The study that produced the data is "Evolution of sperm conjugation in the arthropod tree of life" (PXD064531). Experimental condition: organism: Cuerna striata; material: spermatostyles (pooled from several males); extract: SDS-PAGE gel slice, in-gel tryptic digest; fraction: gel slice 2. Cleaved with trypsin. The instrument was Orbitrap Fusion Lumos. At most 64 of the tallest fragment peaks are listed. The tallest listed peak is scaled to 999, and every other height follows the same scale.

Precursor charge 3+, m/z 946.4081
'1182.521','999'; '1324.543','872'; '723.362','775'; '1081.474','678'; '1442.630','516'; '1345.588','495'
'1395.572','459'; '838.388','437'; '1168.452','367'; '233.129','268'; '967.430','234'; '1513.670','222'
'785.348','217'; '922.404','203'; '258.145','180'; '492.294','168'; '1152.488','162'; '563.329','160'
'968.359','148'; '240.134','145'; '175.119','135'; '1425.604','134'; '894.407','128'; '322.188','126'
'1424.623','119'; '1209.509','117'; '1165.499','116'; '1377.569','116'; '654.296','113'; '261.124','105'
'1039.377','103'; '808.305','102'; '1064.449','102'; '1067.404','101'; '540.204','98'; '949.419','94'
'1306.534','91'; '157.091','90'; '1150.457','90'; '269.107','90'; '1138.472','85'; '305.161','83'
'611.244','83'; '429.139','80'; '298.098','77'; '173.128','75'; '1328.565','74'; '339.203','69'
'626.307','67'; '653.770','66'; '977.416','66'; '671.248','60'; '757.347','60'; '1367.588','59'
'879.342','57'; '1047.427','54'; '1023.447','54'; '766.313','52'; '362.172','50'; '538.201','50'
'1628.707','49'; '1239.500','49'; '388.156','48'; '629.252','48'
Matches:
1. GVTVC[Carbamidomethyl]HMHTEGDAPYTNEDC[Carbamidomethyl]AGIFR (prob. 99%)
Molecular formula: C118H177N35O41S3
Intensity explained: 84%
Bond coverage: 19 of 24
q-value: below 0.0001
Precursor neutral mass: 2836.202 Da
Residues whose order the peaks leave open: G1-T3, V4-H6, G22-I23
Ion assignments: y1 175.12 | int PY-CO 233.13 | b3-H2O 240.13 | b3 258.15 | int PY 261.12 | int HM 269.11 | int C[Carbamidomethyl]H 298.10 | y2-NH3 305.16 | y2 322.19 | b4-H2O 339.20 | int PYT 362.17 | int C[Carbamidomethyl]HM 429.14 | y4 492.29 | y5 563.33 | a6 626.31 | b12-H2O++ 653.77 | b6 654.30 | y6 723.36 | y13++ 757.35 | b7 785.35 | y7 838.39 | a8 894.41 | b8 922.40 | y8-H2O 949.42 | y8 967.43 | b9 1023.45 | y9-NH3 1064.45 | y9 1081.47 | b10 1152.49 | y10-NH3 1165.50 | y10 1182.52 | b11 1209.51 | b12-H2O 1306.53 | b12 1324.54 | y11-NH3 1328.57 | y11 1345.59 | a13 1367.59 | b13-H2O 1377.57 | b13 1395.57 | y12-H2O 1424.62 | y12-NH3 1425.60 | y12 1442.63 | y13 1513.67 | y14 1628.71